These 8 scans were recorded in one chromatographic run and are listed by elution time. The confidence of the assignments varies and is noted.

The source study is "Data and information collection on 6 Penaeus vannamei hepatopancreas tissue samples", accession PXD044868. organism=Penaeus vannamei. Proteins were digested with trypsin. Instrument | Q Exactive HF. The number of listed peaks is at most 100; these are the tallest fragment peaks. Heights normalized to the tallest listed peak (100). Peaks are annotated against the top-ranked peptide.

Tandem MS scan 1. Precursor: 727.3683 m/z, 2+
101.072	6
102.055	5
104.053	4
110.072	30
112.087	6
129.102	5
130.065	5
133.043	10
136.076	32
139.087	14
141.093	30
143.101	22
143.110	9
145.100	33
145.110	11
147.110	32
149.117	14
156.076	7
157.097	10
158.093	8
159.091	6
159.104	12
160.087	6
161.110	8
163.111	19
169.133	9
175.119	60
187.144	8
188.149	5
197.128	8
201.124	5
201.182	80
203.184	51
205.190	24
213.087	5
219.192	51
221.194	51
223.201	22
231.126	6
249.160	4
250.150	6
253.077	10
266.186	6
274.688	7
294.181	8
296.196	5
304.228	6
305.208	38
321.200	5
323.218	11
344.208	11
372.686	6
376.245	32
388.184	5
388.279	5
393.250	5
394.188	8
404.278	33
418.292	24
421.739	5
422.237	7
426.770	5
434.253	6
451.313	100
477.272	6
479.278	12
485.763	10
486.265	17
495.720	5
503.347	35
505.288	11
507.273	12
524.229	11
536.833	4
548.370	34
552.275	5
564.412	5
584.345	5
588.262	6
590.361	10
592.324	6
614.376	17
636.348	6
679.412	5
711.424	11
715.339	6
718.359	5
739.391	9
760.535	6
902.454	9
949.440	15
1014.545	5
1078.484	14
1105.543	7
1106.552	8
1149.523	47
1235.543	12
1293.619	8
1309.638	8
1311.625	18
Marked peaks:
ion	m/z
y1	175.119
y4	552.275
y5	715.339
y7	949.440
y8	1078.484
b1	376.245
b2	505.288
b3	592.324
b4	739.391
b5	902.454
y1-NH3	158.093
y3-NH3	388.184
p-H2O 2+	718.359
immonium E	102.055
immonium R-NH3	112.087
immonium Y	136.076
Peptide call: (itraq8)-AESFYFTER (0.75)

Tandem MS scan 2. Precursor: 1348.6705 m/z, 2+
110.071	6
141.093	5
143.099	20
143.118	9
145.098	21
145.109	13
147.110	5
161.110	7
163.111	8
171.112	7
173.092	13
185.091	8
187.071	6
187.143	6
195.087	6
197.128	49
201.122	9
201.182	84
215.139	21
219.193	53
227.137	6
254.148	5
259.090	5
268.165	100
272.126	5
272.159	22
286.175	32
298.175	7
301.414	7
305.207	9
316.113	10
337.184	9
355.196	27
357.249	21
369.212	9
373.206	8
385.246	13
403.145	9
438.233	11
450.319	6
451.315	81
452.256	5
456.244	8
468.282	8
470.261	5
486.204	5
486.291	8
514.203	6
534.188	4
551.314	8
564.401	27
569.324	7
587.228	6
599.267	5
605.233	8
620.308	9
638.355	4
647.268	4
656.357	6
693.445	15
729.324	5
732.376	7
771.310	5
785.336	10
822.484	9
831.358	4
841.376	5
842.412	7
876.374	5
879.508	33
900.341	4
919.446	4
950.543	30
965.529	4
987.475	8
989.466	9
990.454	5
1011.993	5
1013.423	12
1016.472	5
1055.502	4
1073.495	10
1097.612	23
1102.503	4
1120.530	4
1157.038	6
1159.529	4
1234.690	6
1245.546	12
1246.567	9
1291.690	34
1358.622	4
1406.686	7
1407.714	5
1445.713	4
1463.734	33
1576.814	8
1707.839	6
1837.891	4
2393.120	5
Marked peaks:
ion	m/z
y1	451.315
y2	564.401
y3	693.445
y4	822.484
y5	879.508
y6	950.543
y7	1097.612
y8	1234.690
y9	1291.690
y11	1463.734
y11 2+	732.376
y12	1576.814
y13	1707.839
y16 2+	1011.993
y17 2+	1055.502
b2	215.139
b3	286.175
b4	385.246
b5	486.291
b10	989.466
b11	1120.530
y11-H2O	1445.713
y20-H2O	2393.120
b2-H2O	197.128
b3-H2O	268.165
b5-H2O	468.282
b6-H2O	569.324
b7-H2O	656.357
b9-H2O	842.412
b11-H2O	1102.503
a2	187.143
a4	357.249
internal-AV-CO	143.118
internal-TA-CO	145.098
internal-AV	171.112
internal-TA	173.092
internal-GE	187.071
internal-GH	195.087
internal-VT	201.122
internal-TAV-H2O	254.148
internal-EE	259.090
internal-TAV	272.159
internal-GEE	316.113
internal-TAVT	373.206
internal-SGEE	403.145
immonium H	110.071
Peptide call: ITAVTTSGEEMIGDGHFAGEEIK(itraq8) (0.99)
Protein match: Spectrin alpha chain (C7M84_018870, A0A3R7LUE4)
Species: Penaeus vannamei

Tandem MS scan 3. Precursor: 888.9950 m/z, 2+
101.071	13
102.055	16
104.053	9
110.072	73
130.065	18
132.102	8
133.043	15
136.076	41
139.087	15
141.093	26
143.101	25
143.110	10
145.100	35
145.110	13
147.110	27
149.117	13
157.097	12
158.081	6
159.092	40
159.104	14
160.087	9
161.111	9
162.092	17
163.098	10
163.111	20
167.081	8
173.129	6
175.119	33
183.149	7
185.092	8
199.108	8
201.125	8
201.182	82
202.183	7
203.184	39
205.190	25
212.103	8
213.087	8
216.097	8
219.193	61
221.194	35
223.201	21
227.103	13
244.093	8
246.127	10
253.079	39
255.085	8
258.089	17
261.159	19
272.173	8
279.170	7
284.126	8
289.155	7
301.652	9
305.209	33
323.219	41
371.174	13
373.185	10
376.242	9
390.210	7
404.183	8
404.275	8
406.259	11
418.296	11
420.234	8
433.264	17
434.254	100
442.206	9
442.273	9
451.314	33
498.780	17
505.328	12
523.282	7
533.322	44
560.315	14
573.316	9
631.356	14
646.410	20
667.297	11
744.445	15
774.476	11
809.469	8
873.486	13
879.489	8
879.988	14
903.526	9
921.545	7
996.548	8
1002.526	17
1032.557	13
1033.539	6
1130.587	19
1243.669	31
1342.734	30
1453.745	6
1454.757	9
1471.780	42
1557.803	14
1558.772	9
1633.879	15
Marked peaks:
ion	m/z
y1	175.119
y3	390.210
y5	560.315
y6	631.356
y7	744.445
y8	873.486
y9	1002.526
y10	1130.587
y11	1243.669
y12	1342.734
b1	434.254
b2	533.322
b3	646.410
b4	774.476
b5	903.526
b6	1032.557
y3-NH3	373.185
a1	406.259
a2	505.328
p-H2O 2+	879.489
p-NH3 2+	879.988
immonium Q	101.071
immonium E	102.055
Peptide call: (itraq8)-EVLQEEIAGLNTR with an M+1 precursor (0.99)
Protein match: Prefoldin subunit 4 (C7M84_021149, A0A3R7Q9V6)
Species: Penaeus vannamei

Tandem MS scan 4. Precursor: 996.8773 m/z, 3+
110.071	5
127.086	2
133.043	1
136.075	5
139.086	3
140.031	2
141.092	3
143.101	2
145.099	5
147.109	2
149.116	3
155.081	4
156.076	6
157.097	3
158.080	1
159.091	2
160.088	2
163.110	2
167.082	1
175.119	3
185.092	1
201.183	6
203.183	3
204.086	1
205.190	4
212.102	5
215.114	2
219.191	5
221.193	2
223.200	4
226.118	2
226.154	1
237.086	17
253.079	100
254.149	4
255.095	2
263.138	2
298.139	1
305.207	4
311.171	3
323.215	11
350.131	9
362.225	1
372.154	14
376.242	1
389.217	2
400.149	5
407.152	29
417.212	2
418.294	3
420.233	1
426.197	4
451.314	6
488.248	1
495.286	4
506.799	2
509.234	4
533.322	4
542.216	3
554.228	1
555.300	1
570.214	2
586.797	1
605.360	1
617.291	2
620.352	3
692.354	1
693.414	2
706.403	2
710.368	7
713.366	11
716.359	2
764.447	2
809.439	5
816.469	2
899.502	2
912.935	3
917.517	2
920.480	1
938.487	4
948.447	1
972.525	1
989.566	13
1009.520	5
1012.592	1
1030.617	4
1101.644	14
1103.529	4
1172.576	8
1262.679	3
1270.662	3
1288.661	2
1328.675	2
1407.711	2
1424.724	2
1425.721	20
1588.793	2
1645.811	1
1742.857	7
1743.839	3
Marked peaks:
ion	m/z
y1	451.314
y3	693.414
y4	764.447
y6	989.566
y6 2+	495.286
y8	1262.679
b1	418.294
b2	533.322
b3	620.352
b5	816.469
b6	917.517
b7	1030.617
b8	1101.644
y6-NH3	972.525
b6-H2O	899.502
b7-H2O	1012.592
immonium C(cam)	133.043
Peptide call: (itraq8)-LDSPVTLAPNVDTVC(cam)LPQANQK(itraq8) (0.90)

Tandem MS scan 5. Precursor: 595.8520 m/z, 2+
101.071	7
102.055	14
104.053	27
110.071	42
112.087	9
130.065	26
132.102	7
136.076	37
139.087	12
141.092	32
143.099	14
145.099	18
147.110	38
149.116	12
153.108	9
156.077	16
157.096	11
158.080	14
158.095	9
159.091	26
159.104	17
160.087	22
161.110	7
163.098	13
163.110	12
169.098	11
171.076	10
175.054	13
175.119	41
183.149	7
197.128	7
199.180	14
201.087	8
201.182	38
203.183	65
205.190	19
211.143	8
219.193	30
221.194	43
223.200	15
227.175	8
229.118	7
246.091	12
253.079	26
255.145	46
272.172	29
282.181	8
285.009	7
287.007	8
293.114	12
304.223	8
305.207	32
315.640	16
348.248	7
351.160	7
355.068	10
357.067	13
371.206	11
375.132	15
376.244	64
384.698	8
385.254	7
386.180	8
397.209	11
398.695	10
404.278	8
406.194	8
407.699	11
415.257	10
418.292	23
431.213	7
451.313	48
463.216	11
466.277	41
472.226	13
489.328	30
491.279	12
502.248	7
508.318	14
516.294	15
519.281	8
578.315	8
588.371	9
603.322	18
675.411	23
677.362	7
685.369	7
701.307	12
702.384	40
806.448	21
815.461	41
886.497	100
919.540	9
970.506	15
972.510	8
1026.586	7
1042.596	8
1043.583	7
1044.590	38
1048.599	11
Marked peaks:
ion	m/z
y1	175.119
y2	272.172
y3	385.254
y4	516.294
y5	702.384
y6	815.461
b1	376.244
b2	489.328
b3	675.411
b4	806.448
b5	919.540
y1-NH3	158.095
y2-NH3	255.145
a1	348.248
internal-IWM	431.213
immonium M	104.053
immonium R-NH3	112.087
immonium W	159.091
Peptide call: (itraq8)-AIWMLPR (0.99)

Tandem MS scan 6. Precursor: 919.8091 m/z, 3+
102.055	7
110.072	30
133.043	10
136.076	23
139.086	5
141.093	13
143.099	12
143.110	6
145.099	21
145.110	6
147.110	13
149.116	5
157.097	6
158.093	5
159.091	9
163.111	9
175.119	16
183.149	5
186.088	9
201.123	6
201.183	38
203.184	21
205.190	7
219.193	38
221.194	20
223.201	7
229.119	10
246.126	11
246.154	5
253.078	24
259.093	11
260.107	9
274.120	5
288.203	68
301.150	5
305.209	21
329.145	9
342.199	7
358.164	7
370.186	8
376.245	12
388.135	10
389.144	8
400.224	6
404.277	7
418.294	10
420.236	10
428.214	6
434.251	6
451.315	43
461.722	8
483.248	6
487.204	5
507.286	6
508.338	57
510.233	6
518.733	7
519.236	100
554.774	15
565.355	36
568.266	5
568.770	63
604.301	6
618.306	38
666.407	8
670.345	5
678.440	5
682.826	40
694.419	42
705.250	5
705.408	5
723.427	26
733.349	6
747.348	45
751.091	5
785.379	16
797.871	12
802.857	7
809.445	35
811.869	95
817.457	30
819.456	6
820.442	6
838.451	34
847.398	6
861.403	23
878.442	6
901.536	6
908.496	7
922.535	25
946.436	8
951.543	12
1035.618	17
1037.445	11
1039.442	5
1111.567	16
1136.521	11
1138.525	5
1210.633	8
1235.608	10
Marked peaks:
ion	m/z
y1	451.315
y2	508.338
y3	694.419
y4	809.445
y5	922.535
y6	1035.618
b1	376.245
b2	507.286
b3	670.345
b4	785.379
b5 2+	461.722
b6 2+	519.236
b7	1136.521
b7 2+	568.770
b8	1235.608
b8 2+	618.306
b9 2+	682.826
b10 2+	747.348
b11 2+	811.869
b12 2+	861.403
b6-H2O 2+	510.233
b11-H2O 2+	802.857
internal-VE-CO	201.123
internal-VE	229.119
internal-EE	259.093
internal-EVL	342.199
internal-VEE	358.164
internal-EEE	388.135
internal-VEEE	487.204
immonium E	102.055
immonium H	110.072
immonium Y	136.076
immonium W	159.091
Peptide call: (itraq8)-AMYDHDVVEEEVLLDWGK(itraq8) with an M+1 precursor (0.99)
Protein match: Eukaryotic translation initiation factor 5 (C7M84_013782, A0A423SV60)
Species: Penaeus vannamei

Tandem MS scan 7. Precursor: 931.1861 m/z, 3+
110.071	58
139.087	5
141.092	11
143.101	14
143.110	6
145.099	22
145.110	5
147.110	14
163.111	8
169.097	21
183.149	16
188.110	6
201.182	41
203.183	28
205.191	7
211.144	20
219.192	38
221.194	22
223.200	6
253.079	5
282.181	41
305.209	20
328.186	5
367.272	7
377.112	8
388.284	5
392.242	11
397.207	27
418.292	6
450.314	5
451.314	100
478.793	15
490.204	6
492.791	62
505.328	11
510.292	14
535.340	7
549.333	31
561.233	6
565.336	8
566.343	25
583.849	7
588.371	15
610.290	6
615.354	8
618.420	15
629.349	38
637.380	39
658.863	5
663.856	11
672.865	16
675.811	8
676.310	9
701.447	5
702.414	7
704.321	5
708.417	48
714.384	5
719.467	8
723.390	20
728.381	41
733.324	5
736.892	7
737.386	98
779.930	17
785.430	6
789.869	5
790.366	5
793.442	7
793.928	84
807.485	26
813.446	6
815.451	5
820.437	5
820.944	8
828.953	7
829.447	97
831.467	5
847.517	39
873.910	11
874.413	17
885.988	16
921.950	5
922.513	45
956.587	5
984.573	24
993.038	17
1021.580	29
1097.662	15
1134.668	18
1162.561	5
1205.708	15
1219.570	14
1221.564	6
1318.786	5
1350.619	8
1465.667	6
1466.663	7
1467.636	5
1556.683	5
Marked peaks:
ion	m/z
y1	451.314
y2	566.343
y3	637.380
y4	708.417
y5	807.485
y6	922.513
y7	1021.580
y8	1134.668
y9	1205.708
y10	1318.786
b1	392.242
b2	505.328
b4	719.467
b5	847.517
b6	984.573
b6 2+	492.791
b7	1097.662
b7 2+	549.333
b8 2+	629.349
b9 2+	672.865
b10 2+	737.386
b11 2+	793.928
b12 2+	829.447
b13 2+	885.988
b15 2+	993.038
b4-H2O	701.447
b9-H2O 2+	663.856
b10-H2O 2+	728.381
b12-H2O 2+	820.437
a6	956.587
internal-LVD	328.186
internal-C(cam)SE	377.112
immonium H	110.071
b12-H2O 2+ 13C	820.944
Peptide call: (itraq8)-SLLTQHIC(cam)SELALVDVAADK(itraq8) (0.99)

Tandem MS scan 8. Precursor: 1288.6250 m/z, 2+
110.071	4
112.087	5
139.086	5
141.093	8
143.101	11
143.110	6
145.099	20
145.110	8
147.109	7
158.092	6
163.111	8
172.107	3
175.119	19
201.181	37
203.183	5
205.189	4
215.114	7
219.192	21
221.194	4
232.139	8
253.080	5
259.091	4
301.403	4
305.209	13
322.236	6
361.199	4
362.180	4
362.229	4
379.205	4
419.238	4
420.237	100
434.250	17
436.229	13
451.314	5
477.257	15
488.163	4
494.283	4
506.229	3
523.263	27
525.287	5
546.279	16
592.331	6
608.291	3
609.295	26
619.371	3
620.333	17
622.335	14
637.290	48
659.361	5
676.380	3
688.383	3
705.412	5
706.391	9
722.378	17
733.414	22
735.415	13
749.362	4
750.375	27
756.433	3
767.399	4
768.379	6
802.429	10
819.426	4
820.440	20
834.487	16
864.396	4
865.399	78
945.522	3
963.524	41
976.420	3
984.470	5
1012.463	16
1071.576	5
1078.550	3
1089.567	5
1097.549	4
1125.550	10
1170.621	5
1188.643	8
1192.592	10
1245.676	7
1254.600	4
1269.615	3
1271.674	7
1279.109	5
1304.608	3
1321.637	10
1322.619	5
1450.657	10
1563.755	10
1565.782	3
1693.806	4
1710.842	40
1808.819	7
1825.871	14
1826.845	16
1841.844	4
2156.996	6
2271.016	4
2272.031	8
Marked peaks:
ion	m/z
y1	175.119
y2	232.139
y3	379.205
y4	436.229
y5	523.263
y6	622.335
y7	735.415
y8	834.487
y9	963.524
y10	1078.550
y11	1192.592
y12	1321.637
y13	1450.657
y14	1563.755
y15	1710.842
y16	1825.871
b1	420.237
b2	477.257
b3	637.290
b4	750.375
b5	865.399
b6	1012.463
b7	1125.550
b8	1254.600
y1-NH3	158.092
y2-NH3	215.114
y3-H2O	361.199
y3-NH3	362.180
y5-NH3	506.229
y9-H2O	945.522
y12-NH3	1304.608
y15-NH3	1693.806
y16-NH3	1808.819
a3	609.295
a4	722.378
a6	984.470
p-H2O 2+	1279.109
internal-EE	259.091
internal-EEND	488.163
immonium R-NH3	112.087
Peptide call: (itraq8)-DGC(cam)LN(deam)FIEENDEVLVSGFGR with an M+1 precursor (0.90)
Protein match: Small ribosomal subunit protein uS12 (C7M84_022711, A0A3R7MJ77)
Species: Penaeus vannamei